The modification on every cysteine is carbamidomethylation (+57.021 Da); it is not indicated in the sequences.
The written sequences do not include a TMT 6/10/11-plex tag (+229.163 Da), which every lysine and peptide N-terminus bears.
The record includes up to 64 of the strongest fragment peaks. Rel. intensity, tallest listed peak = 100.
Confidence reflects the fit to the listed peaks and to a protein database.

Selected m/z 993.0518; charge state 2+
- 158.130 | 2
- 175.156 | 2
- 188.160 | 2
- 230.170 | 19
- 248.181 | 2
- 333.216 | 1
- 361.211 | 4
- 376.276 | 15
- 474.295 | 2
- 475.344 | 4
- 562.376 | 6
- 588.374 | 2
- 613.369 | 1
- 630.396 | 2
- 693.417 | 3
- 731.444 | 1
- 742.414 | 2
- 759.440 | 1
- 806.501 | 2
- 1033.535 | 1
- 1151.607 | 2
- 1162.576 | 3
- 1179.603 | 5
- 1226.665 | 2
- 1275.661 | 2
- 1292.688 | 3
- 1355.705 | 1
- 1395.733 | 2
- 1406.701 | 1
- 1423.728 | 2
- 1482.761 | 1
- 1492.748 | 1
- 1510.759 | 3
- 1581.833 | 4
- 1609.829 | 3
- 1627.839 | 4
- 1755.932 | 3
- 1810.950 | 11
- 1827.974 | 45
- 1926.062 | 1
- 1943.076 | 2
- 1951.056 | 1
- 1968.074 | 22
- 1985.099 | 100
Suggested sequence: MLREYQELMSVK
Match confidence: secure
Modified residues: only the fixed ones | Elemental formula: C82[13C]8H151N19[15N]2O24S2 | Monoisotopic mass: 1984.0891 Da | Intensity explained: 67% | Cleavages seen: 9 of 11 | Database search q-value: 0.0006 | Order not shown by the fragments: Y5-E7
Identified fragments:
cleaved tag	230.170
a1	333.216
b1	361.211
y1	376.276
b2	474.295
y2	475.344
y3	562.376
b3-17	613.369
b3	630.396
y4	693.417
a4	731.444
b4-17	742.414
b4	759.440
y5	806.501
b6-17	1033.535
a7	1151.607
b7-17	1162.576
b7	1179.603
y8	1226.665
b8-17	1275.661
b8	1292.688
y9	1355.705
a9	1395.733
b9-17	1406.701
b9	1423.728
a10	1482.761
b10-18	1492.748
b10	1510.759
a11	1581.833
b11	1609.829
p	1985.099

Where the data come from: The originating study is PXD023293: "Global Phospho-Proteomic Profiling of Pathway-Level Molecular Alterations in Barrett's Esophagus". The material is from Homo sapiens. Sample conditions: material: esophageal biopsy; multiplexed: Barrett's esophagus, paired adjacent normal and non-Barrett's control biopsies. The protease here was trypsin. Tandem mass spectra were obtained on Q Exactive HF-X. The peak lists were processed by MaxQuant, which moves fragments of known charge to their 1+ m/z.